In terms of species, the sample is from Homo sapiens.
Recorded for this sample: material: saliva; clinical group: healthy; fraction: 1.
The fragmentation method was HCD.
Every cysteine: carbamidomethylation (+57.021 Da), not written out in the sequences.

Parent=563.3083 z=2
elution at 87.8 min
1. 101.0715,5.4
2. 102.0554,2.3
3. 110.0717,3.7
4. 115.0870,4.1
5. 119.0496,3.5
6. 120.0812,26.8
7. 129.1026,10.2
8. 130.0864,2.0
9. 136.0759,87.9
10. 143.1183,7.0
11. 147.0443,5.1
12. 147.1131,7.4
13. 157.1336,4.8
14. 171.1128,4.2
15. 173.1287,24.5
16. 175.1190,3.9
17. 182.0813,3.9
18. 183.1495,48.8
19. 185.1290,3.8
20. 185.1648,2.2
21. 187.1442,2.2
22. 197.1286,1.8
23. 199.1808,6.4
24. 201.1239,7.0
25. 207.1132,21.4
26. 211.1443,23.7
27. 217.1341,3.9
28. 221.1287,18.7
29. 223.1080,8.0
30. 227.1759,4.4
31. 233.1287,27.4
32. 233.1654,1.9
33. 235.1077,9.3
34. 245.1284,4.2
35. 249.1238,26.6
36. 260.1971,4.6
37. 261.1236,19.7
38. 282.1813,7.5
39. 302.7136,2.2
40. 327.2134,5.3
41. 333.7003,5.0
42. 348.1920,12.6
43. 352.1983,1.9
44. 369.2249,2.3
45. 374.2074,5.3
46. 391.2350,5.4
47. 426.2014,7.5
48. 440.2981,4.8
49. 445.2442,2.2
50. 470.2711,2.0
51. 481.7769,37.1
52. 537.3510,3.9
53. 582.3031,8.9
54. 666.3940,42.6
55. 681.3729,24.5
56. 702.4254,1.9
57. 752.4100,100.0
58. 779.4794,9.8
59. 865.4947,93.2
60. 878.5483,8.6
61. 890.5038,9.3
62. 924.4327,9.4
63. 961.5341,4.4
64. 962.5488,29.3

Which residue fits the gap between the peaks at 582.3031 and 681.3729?
The spacing of 99.0698 matches valine (V), whose residue mass is 99.0684.

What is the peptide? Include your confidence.
1. YPLAVRPFY, 99%

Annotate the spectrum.
752.4100  y6
865.4947  y7
136.0759  immonium Y
183.1495  int. PL-CO
481.7769  y8++
962.5488  y8
233.1287  a2
120.0812  immonium F
681.3729  y5
211.1443  int. PL
261.1236  b2
582.3031  y4
282.1813  int. PLA
426.2014  y3
143.1183  int. AV-CO
374.2074  b3
327.2134  int. AVR
157.1336  int. LA-CO
440.2981  int. LAVR
171.1128  int. AV
245.1284  int. PF
537.3510  int. PLAVR
182.0813  y1
217.1341  int. PF-CO
185.1290  int. LA
445.2442  b4
Likely interfering peptide: TFVLPVTPPR (2+, m/z 563.83): y1 175.1190, b2 249.1238, b3 348.1920, y3 369.2249, y4 470.2711, y6 666.3940, y7 779.4794, y8 878.5483